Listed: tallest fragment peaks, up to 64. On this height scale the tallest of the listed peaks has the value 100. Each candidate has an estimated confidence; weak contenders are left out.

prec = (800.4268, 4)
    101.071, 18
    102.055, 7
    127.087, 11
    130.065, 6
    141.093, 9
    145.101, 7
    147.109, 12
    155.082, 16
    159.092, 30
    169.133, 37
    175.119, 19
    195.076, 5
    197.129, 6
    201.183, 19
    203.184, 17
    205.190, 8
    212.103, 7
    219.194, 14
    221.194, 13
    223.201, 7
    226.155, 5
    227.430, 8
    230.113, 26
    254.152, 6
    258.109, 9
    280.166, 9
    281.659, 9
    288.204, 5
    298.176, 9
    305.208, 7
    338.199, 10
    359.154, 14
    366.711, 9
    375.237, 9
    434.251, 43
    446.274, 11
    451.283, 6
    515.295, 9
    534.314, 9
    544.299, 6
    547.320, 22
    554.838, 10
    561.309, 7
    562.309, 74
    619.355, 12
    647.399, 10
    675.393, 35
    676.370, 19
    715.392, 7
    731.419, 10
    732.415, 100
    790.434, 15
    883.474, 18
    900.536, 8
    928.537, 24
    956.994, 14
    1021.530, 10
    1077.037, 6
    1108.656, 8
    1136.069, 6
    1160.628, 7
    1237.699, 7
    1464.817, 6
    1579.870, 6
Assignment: [iTRAQ8plex]-EQLGPVTQEFWDNLEK[iTRAQ8plex]ETASLR - high, 99%
Modified residues: an iTRAQ 8-plex tag on the N-terminus and an iTRAQ 8-plex tag on K16
Molecular formula: C128[13C]14H224N36[15N]2O45
Theoretical neutral mass: 3197.6818 Da
Matched intensity: 77%
Cleavages seen: 18 of 21
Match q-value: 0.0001
Observed mass: 3197.678 Da
Order taken from the database: P5-V6, T7-Q8, N13-L14
Ion assignments:
101.071 Q immonium
102.055 E immonium
127.087 int(GP-CO)
155.082 int(GP)
159.092 W immonium
169.133 int(PV-CO)
175.119 y_1+
197.129 int(PV)
212.103 int(TQ-H2O)
230.113 int(TQ)
254.152 int(GPV)
258.109 int(QE)
280.166 int(PVT-H2O)
288.204 y_2+
298.176 int(PVT)
359.154 int(TQE)
375.237 y_3+
434.251 b_1+
446.274 y_4+
534.314 a_2+
544.299 b_2-H2O+
547.320 y_5+
554.838 y_7++
562.309 b_2+
619.355 y_8++
647.399 a_3+
675.393 b_3+
676.370 y_6+
715.392 b_4-NH3+
732.415 b_4+
790.434 y_11++
883.474 y_12++
928.537 b_6+
956.994 y_13++
1021.530 y_14++
1077.037 y_15-NH3++
1108.656 y_7+
1136.069 y_16++
1237.699 y_8+
1464.817 y_10+
1579.870 y_11+

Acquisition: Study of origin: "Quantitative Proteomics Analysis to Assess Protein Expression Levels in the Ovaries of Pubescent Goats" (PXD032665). Sample from Capra hircus. Ovarian proteins extracted, trypsin digested, iTRAQ labelled and pooled; Easy-nLC 1200 C18 nano-LC (60 min gradient) coupled to Orbitrap Exploris 480, nano-ESI positive, data-dependent acquisition with HCD. Recorded for this sample: strain: Anhui white goat; material: ovary; itraq mix: prepubertal and pubertal ovaries. Proteolytic enzyme: trypsin.